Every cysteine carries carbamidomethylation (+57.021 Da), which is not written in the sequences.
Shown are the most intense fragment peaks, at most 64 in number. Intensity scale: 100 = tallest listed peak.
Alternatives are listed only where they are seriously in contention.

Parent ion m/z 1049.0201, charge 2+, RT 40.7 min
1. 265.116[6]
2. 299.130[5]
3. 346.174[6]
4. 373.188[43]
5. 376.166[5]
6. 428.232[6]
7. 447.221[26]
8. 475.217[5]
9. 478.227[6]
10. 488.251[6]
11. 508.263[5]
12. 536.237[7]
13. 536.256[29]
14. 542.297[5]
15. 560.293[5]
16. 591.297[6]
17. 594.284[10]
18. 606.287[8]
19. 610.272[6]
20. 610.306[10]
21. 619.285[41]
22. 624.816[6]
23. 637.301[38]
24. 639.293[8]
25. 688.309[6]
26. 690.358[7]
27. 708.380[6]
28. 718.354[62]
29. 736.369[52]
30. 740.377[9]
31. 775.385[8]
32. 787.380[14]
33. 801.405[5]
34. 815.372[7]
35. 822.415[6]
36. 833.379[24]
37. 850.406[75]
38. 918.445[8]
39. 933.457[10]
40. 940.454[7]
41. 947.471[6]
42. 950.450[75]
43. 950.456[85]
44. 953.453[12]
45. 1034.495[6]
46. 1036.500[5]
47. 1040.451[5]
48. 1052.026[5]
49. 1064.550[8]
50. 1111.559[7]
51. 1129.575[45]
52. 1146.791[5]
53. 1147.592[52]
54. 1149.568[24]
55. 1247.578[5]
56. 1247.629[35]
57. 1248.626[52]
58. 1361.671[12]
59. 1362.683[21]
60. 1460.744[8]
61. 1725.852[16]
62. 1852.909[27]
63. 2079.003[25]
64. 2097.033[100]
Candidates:
1) MLQYTVNPSIPASTFNADK: 0.99
PTMs: none; Elemental formula: C93H145N23O30S; Backbone bonds with an ion: 11 of 18; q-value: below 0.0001; Protein match: TonB dependent receptor (CCNA_03615, A0A0H3CDK2); Taxon: Caulobacter vibrioides; Order not fixed by the main ion series: M1-L2, P11-T14, N16-K19
Marked peaks: 447.221 -> y4 | 594.284 -> y5 | 950.456 -> y9 | 1247.629 -> y12 | 1361.671 -> y13 | 1460.744 -> y14 | 1852.909 -> y17 | 373.188 -> b3 | 536.256 -> b4 | 637.301 -> b5 | 736.369 -> b6 | 850.406 -> b7 | 947.471 -> b8 | 1034.495 -> b9 | 1147.592 -> b10 | 918.445 -> y17-17(2+) | 619.285 -> b5-18 | 718.354 -> b6-18 | 833.379 -> b7-17 | 1129.575 -> b10-18 | 508.263 -> a4 | 708.380 -> a6 | 822.415 -> a7 | 2097.033 -> precursor | 265.116 -> internal YT | 478.227 -> internal YTVN | 1248.626 -> y12 13C

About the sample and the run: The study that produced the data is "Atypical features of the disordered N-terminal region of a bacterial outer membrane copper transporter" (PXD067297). This one is from Caulobacter vibrioides NA1000. Peptides were produced with trypsin as the protease. Instrument of acquisition: timsTOF Pro.